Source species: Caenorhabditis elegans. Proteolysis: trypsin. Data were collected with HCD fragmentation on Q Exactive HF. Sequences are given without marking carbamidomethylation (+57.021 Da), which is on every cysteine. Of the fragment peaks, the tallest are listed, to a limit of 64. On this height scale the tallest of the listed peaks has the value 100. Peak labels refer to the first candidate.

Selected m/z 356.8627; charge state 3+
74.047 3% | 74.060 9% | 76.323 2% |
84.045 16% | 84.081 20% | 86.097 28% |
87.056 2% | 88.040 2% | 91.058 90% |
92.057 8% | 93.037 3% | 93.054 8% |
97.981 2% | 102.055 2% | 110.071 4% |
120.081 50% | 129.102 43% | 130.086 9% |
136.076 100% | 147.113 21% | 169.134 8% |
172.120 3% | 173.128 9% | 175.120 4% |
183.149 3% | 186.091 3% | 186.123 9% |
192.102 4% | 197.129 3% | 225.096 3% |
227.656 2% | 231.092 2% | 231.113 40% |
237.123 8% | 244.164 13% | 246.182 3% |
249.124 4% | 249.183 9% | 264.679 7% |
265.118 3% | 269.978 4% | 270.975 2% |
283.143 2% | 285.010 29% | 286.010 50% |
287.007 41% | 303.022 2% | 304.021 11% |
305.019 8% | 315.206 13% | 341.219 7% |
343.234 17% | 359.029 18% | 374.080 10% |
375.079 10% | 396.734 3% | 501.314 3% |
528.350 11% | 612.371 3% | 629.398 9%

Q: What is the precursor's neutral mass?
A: Multiplying (m/z − 1.00728) by 3 gives a neutral mass of 1067.566 Da.

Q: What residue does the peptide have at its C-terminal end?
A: Lysine (K)

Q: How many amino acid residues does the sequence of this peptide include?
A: 9 amino acid residues.

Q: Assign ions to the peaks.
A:
m/z 74.060: y1++
m/z 84.045: Imm-E-H2O
m/z 84.081: Imm-K-NH3
m/z 102.055: a1
m/z 120.081: Imm-F
m/z 129.102: y1-H2O
m/z 130.086: y1-NH3
m/z 136.076: Imm-Y
m/z 147.113: y1
m/z 172.120: y3++
m/z 227.656: y4-NH3++
m/z 246.182: y2
m/z 249.124: a2
m/z 264.679: y5++
m/z 315.206: y6++
m/z 343.234: y3
m/z 396.734: y7++
m/z 528.350: y5
m/z 612.371: y6-NH3
m/z 629.398: y6

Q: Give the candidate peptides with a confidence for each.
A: EFYTGKPVK
Assignment confidence: 0.99
Competing matches: none found

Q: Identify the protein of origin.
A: Translocon-associated protein subunit alpha (trap-1, Q95XT5), residues 66 to 74.

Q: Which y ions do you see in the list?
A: y1, y2, y3, y5, y6 and y7.

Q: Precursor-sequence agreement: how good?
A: Since the calculated m/z is 356.8623, the error works out to +1.1 ppm.

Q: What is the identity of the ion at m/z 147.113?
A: The ion y1 gives the peak at m/z 147.113; it corresponds to the last residue (K), charge 1+.